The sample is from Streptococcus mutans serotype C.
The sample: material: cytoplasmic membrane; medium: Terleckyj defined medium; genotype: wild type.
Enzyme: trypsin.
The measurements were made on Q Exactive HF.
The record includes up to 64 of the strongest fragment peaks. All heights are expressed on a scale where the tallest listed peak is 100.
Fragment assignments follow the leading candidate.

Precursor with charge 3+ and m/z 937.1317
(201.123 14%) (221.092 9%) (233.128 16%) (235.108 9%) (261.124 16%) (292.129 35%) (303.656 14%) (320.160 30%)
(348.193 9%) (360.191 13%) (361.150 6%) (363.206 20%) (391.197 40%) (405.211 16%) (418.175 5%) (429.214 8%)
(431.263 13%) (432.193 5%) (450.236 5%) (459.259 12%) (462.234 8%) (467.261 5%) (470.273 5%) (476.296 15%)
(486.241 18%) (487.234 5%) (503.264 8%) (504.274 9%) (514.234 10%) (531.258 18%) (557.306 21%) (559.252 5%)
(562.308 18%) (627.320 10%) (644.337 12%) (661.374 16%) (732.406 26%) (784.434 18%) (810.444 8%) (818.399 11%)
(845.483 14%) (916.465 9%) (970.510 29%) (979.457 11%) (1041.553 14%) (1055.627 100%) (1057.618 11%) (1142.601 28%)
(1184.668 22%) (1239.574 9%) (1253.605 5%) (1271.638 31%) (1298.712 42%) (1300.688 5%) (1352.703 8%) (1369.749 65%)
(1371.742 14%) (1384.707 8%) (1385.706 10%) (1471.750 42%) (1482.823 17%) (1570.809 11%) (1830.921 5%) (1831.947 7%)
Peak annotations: 360.191 internal PYV | 418.175 internal GM(+15.99)NV | 432.193 b4 | 467.261 b5-CH4SO | 470.273 y4 | 503.264 a5 | 514.234 b5-NH3 | 531.258 b5 | 557.306 y5 | 627.320 b6-NH3 | 644.337 b6 | 784.434 y7 | 970.510 y8 | 979.457 b9 | 1041.553 y9 | 1142.601 y10 | 1239.574 b11 | 1253.605 y11-H2O | 1271.638 y11 | 1384.707 y12 | 1385.706 y12+i | 1471.750 y13 | 1570.809 y14 | 1830.921 y16
Rank 1: LGM(+15.99)NVLGYDPYVSIETAWNISSHVK (prob. 0.99)
Modifications: oxidation on M3
Elemental formula: C127H193N31O39S
Monoisotopic mass: 2808.3793 Da
Bond coverage: 14 of 24
Source protein: D-3-phosphoglycerate dehydrogenase (IGS65_000500, A0AAX1K2S6)
Organism: Streptococcus mutans
Precursor neutral mass: 2808.373 Da
Stretches of unproven order: L1-N4, G7-D9, P10-Y11, N19-I20, S22-K25
Likely interfering peptide: VGYAIANEPLIAVMNAVK, charge 2, m/z 937.02; its peaks: 320.160 b3 | 391.197 b4 | 431.263 y4 | 661.374 y6 | 732.406 y7 | 818.399 b8 | 1055.627 y10 | 1184.668 y11 | 1298.712 y12 | 1369.749 y13